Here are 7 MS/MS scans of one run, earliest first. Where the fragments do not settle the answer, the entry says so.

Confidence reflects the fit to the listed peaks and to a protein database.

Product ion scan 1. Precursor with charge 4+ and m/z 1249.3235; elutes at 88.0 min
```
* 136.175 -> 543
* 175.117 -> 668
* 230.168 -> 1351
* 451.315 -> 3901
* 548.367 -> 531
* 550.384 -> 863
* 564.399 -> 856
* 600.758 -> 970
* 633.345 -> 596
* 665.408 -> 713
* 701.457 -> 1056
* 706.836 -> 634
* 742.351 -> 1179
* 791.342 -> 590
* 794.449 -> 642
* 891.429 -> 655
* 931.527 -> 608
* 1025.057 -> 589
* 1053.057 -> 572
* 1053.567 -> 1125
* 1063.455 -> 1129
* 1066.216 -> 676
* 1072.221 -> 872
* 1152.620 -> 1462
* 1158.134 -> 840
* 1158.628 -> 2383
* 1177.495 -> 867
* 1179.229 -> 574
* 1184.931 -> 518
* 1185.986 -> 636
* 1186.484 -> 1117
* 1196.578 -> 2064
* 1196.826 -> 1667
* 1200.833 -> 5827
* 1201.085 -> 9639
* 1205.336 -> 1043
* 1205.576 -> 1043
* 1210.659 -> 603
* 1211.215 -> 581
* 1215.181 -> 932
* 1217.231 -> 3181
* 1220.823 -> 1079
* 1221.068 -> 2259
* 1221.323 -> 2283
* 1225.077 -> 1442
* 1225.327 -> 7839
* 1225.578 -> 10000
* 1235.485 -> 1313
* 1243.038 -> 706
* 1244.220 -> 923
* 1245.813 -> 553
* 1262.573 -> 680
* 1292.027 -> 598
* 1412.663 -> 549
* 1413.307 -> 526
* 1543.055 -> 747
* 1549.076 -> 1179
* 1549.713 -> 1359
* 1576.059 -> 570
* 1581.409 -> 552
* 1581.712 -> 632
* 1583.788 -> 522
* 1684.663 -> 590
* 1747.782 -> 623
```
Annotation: y1 (451.315); y16^2+i (1053.567); y3 (701.457); y2 (564.399); y18^2 (1158.134); b9 (1262.573); b6 (891.429); b4 (633.345); b13-H3PO4 (1684.663); y16^2 (1053.057)
Peptide: (tmtpro)-GAAEEEQQDS(ph)GS(ph)EPRGDEDDIPLGPQSNVSLLDQHQHLK(tmtpro) [low, 60%]; or (tmtpro)-GAAEEEQQDS(ph)GSEPRGDEDDIPLGPQSNVS(ph)LLDQHQHLK(tmtpro) [very low, 5%]; or (tmtpro)-GAAEEEQQDS(ph)GSEPRGDEDDIPLGPQS(ph)NVSLLDQHQHLK(tmtpro) [very low, 5%]; or (tmtpro)-GAAEEEQQDSGS(ph)EPRGDEDDIPLGPQSNVS(ph)LLDQHQHLK(tmtpro) [very low, 5%]; or none of these [very low, 25%]
The site of the modification is ambiguous.
Measured neutral mass: 4993.265 Da

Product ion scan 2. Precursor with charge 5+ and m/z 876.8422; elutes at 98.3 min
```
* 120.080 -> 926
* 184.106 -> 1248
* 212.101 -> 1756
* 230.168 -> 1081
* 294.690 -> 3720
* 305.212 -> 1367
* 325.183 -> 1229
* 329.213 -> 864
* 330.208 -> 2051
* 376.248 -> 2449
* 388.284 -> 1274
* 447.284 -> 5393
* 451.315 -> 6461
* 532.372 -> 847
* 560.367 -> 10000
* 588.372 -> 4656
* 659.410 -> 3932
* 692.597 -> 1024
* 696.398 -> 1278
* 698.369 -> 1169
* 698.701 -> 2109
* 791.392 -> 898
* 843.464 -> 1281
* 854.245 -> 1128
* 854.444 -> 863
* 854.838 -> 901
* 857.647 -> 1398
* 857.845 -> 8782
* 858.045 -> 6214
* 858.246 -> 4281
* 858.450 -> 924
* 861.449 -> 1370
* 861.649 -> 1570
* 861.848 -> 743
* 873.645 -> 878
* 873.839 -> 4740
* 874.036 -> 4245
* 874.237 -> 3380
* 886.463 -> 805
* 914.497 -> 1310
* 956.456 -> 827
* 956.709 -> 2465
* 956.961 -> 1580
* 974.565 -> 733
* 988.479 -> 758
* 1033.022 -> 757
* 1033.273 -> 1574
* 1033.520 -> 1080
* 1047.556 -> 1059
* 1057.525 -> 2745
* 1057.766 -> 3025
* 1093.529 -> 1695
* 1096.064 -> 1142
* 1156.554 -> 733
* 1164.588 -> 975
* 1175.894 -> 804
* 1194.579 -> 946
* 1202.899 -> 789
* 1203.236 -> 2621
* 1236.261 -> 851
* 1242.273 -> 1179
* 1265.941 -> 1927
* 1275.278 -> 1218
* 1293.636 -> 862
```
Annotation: b3 (560.367); y1 (451.315); b2 (447.284); y2 (588.372); y3 (659.410); y2^2 (294.690); b1 (376.248); y3^2 (330.208); cleaved tag (305.212); immonium F (120.080); a3 (532.372)
Peptide: (tmtpro)-AAIPPPVYEEQDRPRS(ph)PTGPSNSFLANMGGTVAHK(tmtpro) [very low, 30%]; or (tmtpro)-AAIPPPVY(ph)EEQDRPRSPTGPSNSFLANMGGTVAHK(tmtpro) [very low, 10%]; or (tmtpro)-AAIPPPVYEEQDRPRSPTGPSNS(ph)FLANMGGTVAHK(tmtpro) [very low, 5%]; or (tmtpro)-AAIPPPVYEEQDRPRSPTGPS(ph)NSFLANMGGTVAHK(tmtpro) [very low, 5%]; or none of these [low, 50%]
The site of the modification is ambiguous.
Measured neutral mass: 4379.175 Da

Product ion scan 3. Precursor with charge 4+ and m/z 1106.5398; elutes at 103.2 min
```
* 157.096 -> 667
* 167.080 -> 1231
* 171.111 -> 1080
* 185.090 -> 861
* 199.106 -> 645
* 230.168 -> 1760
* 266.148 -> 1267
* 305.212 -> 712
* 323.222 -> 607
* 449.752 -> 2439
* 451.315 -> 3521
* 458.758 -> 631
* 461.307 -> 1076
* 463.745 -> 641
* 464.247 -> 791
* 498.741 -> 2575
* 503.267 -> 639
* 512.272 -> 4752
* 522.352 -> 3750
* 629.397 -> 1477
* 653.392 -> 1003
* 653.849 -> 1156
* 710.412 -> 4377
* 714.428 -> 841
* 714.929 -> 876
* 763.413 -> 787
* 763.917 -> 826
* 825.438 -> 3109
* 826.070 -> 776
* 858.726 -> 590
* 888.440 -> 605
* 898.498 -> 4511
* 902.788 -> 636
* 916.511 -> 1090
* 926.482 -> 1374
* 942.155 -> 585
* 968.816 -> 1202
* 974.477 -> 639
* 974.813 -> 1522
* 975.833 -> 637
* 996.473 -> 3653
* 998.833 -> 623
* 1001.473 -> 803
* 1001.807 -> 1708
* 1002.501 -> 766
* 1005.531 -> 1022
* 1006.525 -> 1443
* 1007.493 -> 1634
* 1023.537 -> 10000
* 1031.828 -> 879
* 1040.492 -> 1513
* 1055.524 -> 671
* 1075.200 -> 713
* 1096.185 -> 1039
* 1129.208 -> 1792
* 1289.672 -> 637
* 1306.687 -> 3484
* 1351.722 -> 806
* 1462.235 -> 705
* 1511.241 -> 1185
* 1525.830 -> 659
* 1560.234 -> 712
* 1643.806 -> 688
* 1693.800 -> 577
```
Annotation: b6-H3PO4 (898.498); y4 (710.412); y2 (522.352); b6 (996.473); y1 (451.315); b6^2 (498.741); b6-H3PO4^2 (449.752); b3-H3PO4 (629.397); b1 (461.307); y7-NH3 (1005.531); y3 (653.392); b8-H3PO4^2+i (714.929); b8-H3PO4^2 (714.428); b8^2+i (763.917); b8^2 (763.413); cleaved tag (305.212); b8 (1525.830); y7-NH3^2 (503.267)
Peptide: (tmtpro)-RVS(ph)GPDPK(tmtpro)PGSNC(cam)S(ph)PAQSVLSEVPSVPTNGMAK(tmtpro) [low, 55%]; or (tmtpro)-RVS(ph)GPDPK(tmtpro)PGS(ph)NC(cam)SPAQSVLSEVPSVPTNGMAK(tmtpro) [very low, 20%]; or (tmtpro)-RVS(ph)GPDPK(tmtpro)PGSNC(cam)SPAQS(ph)VLSEVPSVPTNGMAK(tmtpro) [very low, 5%]; or none of these [very low, 20%]
The site of the modification is ambiguous.
Measured neutral mass: 4422.130 Da

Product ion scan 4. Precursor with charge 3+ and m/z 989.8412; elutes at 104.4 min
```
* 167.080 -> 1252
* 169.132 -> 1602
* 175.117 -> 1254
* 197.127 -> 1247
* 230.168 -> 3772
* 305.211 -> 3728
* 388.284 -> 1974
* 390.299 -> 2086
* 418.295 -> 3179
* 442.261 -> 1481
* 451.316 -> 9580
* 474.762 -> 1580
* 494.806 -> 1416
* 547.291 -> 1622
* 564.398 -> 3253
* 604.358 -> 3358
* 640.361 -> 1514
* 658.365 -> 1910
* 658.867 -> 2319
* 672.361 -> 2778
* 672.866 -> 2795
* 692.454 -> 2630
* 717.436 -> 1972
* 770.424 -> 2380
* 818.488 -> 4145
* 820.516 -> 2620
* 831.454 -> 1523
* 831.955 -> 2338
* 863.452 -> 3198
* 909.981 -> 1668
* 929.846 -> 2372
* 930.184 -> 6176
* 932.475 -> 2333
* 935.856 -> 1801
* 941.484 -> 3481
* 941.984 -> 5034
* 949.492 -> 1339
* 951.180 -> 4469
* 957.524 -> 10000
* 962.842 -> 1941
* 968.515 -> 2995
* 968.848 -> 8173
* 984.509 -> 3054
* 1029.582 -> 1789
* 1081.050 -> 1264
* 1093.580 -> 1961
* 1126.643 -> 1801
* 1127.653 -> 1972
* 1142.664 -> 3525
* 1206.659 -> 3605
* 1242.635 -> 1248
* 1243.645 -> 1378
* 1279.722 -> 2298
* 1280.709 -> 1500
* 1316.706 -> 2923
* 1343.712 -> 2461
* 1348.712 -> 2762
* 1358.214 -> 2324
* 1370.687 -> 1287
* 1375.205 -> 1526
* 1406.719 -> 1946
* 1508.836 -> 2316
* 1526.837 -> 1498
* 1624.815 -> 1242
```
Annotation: y1 (451.316); precursor-CH4SO^3+i (968.848); b15-H3PO4^2+i (941.984); b5 (818.488); cleaved tag (305.211); b8 (1206.659); b8-CH4SO (1142.664); b15-H3PO4^2 (941.484); b3 (604.358); y2 (564.398); b13^2 (863.452); b1 (418.295); precursor-CH4SO^3 (968.515); b9^2+i (672.866); b9^2 (672.361); y3 (692.454); y5 (820.516); b9 (1343.712); b11^2 (770.424); b9-CH4SO (1279.722); a1 (390.299); b4 (717.436); b7 (1093.580); b7-CH4SO (1029.582); y13-H3PO4 (1526.837); y7^2 (494.806); y9+i (1243.645); y9 (1242.635); y13 (1624.815)
Peptide: (tmtpro)-LGELTM(ox)QLHPVADSS(ph)PAGAQIK(tmtpro) [moderate, 75%]; or (tmtpro)-LGELTM(ox)QLHPVADS(ph)SPAGAQIK(tmtpro) [very low, 20%]
The site of the modification is ambiguous.
Measured neutral mass: 2966.502 Da

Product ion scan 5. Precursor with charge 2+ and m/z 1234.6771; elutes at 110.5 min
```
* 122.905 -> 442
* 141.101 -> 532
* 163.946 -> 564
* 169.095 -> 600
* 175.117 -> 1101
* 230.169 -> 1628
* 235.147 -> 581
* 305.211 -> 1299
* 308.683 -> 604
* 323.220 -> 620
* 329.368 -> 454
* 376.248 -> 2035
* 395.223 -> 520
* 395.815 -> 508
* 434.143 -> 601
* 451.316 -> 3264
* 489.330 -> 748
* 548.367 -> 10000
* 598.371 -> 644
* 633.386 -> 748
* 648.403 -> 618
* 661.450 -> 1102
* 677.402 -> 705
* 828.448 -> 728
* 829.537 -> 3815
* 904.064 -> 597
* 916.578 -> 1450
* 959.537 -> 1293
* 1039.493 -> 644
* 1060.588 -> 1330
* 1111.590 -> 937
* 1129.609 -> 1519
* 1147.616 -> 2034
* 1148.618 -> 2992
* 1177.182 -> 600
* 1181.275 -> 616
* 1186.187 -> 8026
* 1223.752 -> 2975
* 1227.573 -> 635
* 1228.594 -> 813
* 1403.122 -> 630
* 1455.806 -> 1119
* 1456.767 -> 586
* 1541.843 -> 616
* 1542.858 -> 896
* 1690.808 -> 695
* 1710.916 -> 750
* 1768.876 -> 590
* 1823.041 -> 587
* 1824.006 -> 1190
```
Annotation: y2 (548.367); y5 (829.537); y1 (451.316); y9 (1223.752); b1 (376.248); b10-H3PO4 (1147.616); y6 (916.578); b9-H3PO4 (1060.588); cleaved tag (305.211); b8-H3PO4 (959.537); y3 (661.450); b14-H3PO4+i (1542.858); b2 (489.330); b8-H2O (1039.493); b10-H2O (1227.573); b14-H3PO4 (1541.843); PA internal (169.095); PA-CO internal (141.101); SPPL internal (395.223)
Peptide: (tmtpro)-ALSS(ph)GGSITSPPLSPALPK(tmtpro) [very low, 35%]; or (tmtpro)-ALS(ph)SGGSITSPPLSPALPK(tmtpro) [very low, 30%]; or (tmtpro)-ALSSGGSITS(ph)PPLSPALPK(tmtpro) [very low, 15%]; or (tmtpro)-ALSSGGS(ph)ITSPPLSPALPK(tmtpro) [very low, 15%]
The site of the modification is ambiguous.
Measured neutral mass: 2467.340 Da

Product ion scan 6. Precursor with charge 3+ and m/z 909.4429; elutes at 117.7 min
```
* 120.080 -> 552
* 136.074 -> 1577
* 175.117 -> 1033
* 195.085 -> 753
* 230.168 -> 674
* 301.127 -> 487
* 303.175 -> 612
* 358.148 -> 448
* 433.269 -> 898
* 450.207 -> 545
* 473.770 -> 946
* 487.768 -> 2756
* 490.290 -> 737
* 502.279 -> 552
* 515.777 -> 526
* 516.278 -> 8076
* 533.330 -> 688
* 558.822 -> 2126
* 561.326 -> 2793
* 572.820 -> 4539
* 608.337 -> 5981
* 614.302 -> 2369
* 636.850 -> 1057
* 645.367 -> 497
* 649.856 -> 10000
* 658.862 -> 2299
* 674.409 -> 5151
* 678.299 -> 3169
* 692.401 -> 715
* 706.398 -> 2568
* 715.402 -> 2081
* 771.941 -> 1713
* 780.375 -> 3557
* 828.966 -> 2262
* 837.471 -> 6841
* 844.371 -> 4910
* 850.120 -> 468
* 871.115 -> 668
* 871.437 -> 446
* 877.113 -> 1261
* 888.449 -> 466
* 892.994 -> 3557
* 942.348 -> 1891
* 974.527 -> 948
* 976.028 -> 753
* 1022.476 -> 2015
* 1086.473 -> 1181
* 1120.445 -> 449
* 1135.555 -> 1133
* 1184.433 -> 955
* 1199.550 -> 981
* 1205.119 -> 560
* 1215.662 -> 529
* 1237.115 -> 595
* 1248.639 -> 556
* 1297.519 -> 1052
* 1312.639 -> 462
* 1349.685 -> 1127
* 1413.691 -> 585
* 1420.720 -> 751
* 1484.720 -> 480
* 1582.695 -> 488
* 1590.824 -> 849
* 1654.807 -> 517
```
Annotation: b10-H2O^2 (649.856); b7^2 (516.278); b5 (837.471); b9^2 (608.337); b4 (674.409); y7-H3PO4 (844.371); b8^2 (572.820); b14^2 (892.994); y5 (678.299); b3 (561.326); b6^2 (487.768); b11-H2O^2 (706.398); y5-CH4SO (614.302); b10^2 (658.862); b13^2 (828.966); b11^2 (715.402); y7 (942.348); b12^2 (771.941); immonium Y (136.074); y9-H3PO4 (1086.473); y10 (1297.519); y1 (175.117); y10-H3PO4 (1199.550); b6 (974.527); b1 (433.269); HG internal (195.085); b16-H3PO4^2 (976.028); b2 (490.290); a3 (533.330); y2 (303.175); y12-H3PO4 (1413.691); y3 (450.207); b9 (1215.662); y13 (1582.695); YH internal (301.127); y13-H3PO4 (1484.720); y11-H3PO4 (1312.639); y9-CH4SO (1120.445); YHG internal (358.148)
Peptide: (tmtpro)-QGAIYHGLATLLNQPS(ph)PMM(ox)QR [high, 90%]; or (tmtpro)-QGAIYHGLATLLNQPS(ph)PM(ox)MQR [very low, 5%]
The site of the modification is ambiguous.
Modified residues: a TMTpro tag on the N-terminus, phosphorylation on S16 and oxidation on M19
Molecular formula: C109[13C]7H190N31[15N]2O36PS2
Calculated mass: 2725.3406 Da
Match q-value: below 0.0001
Measured neutral mass: 2725.307 Da
Order not fixed by the main ion series: P15-S16, P17-M18

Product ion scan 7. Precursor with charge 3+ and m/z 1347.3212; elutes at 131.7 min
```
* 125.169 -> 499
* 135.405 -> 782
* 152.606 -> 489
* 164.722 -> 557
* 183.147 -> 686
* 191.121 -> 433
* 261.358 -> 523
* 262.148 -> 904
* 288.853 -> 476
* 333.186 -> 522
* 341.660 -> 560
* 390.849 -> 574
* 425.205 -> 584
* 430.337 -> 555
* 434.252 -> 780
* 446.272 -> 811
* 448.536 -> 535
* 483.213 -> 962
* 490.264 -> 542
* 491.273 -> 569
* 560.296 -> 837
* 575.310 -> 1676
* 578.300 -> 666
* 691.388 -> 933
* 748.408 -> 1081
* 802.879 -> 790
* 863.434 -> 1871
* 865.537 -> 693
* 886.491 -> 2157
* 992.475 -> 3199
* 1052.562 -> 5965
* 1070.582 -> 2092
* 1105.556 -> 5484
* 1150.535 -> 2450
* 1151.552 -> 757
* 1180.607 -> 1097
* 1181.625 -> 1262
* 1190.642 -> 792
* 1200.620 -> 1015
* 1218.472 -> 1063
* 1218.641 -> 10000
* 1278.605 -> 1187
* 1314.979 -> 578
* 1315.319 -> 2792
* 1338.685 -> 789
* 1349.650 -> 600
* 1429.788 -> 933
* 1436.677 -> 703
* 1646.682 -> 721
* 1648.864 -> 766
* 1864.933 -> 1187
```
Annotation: b9 (1218.641); y10-H3PO4 (1052.562); b8 (1105.556); b7 (992.475); y10 (1150.535); y8 (886.491); b6 (863.434); y5 (575.310); y12 (1278.605); b15 (1864.933); b5 (748.408); b9-H2O (1200.620); PEQQ internal (483.213); b4 (691.388); y2 (262.148); b3-H2O (560.296); y4 (446.272); a9 (1190.642); y14-H3PO4 (1338.685); b1 (434.252); b13 (1648.864); y14 (1436.677); b3 (578.300); b2 (491.273); y3 (333.186)
Peptide: (tmtpro)-EGSLGDELLPLGYSEPEQQEGASAGAPS(ph)PTLELASR [high, 90%]
Modified residues: a TMTpro tag on the N-terminus and phosphorylation on S28
Molecular formula: C164[13C]7H273N42[15N]2O66P
Calculated mass: 4038.9272 Da
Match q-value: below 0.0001
Measured neutral mass: 4038.942 Da
Order not fixed by the main ion series: P10-Y13, S14-E15, P16-A22, S23-A24, G25-A26, P27-S28, P29-L31, S35-R36

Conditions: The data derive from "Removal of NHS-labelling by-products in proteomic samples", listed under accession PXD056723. Species listed for the study: Homo sapiens and Bos taurus. The sample: strain: Expi293; material: cell line tryptic peptides; treatment: pooled quench conditions; extract: phosphopeptide enriched (Zr IMAC); pooled channels: Tris, hydroxylamine, methylamine quench. Enzymatic digestion was performed using trypsin. Measured on Orbitrap Ascend (HCD).